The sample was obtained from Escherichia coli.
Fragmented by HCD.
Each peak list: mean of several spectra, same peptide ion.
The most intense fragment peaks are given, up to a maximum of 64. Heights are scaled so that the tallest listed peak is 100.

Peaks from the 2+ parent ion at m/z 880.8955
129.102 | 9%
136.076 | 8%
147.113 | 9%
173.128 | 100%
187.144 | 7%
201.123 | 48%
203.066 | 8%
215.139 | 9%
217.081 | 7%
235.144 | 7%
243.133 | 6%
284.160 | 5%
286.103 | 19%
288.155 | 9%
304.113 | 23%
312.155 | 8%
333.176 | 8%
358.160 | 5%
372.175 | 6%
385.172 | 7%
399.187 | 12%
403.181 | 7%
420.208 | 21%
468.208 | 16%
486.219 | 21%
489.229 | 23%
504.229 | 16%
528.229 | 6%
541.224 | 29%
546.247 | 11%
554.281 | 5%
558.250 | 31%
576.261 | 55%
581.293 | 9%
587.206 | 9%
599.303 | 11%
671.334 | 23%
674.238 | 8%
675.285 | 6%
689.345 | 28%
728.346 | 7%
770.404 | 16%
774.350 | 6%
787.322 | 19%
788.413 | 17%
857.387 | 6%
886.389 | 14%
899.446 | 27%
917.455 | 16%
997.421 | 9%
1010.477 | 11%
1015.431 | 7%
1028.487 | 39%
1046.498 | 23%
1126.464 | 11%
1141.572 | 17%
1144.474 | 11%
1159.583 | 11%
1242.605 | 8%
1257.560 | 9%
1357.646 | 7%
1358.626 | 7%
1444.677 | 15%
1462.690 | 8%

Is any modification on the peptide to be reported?
Yes - phosphorylation on S12.

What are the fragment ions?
{"y1+": 147.113, "y3+": 333.176, "y4+": 420.208, "y5+": 587.206, "y6+": 674.238, "y7+": 787.322, "y8+": 886.389, "y9+": 1015.431, "y10+": 1144.474, "y11+": 1257.560, "b2+": 201.123, "b3+": 288.155, "b4+": 403.181, "b5+": 504.229, "y1-H2O+": 129.102, "y5-H3PO4+": 489.229, "y6-H3PO4+": 576.261, "y7-H3PO4+": 689.345, "y8-H3PO4+": 788.413, "y9-H3PO4+": 917.455, "y9-H2O+": 997.421, "y10-H3PO4+": 1046.498, "y10-H2O+": 1126.464, "y11-H3PO4+": 1159.583, "y14-H3PO4+": 1462.690, "b4-H2O+": 385.172, "b5-H2O+": 486.219, "b6-H2O+": 599.303, "b7-H2O+": 728.346, "b8-H2O+": 857.387, "a2+": 173.128, "int TL-CO": 187.144, "int SD": 203.066, "int TL": 215.139, "int DT": 217.081, "int LE": 243.133, "int SDT-H2O": 286.103, "int SDT": 304.113, "int EEV": 358.160, "int LEE": 372.175}

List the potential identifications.
SLSDTLEEVLSS[Phospho]SGEK - 0.95

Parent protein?
Uncharacterized protein YqjD (yqjD, P64581), residues 16 to 31.

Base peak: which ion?
The peak at m/z 173.128 belongs to a2+, i.e. the first 2 residues (SL), charge 1+, minus CO.

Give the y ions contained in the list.
y1, y3, y4, y5, y6, y7, y8, y9, y10 and y11.

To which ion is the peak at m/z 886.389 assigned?
m/z 886.389 is y8+: the last 8 residues (VLSSSGEK), charge 1+.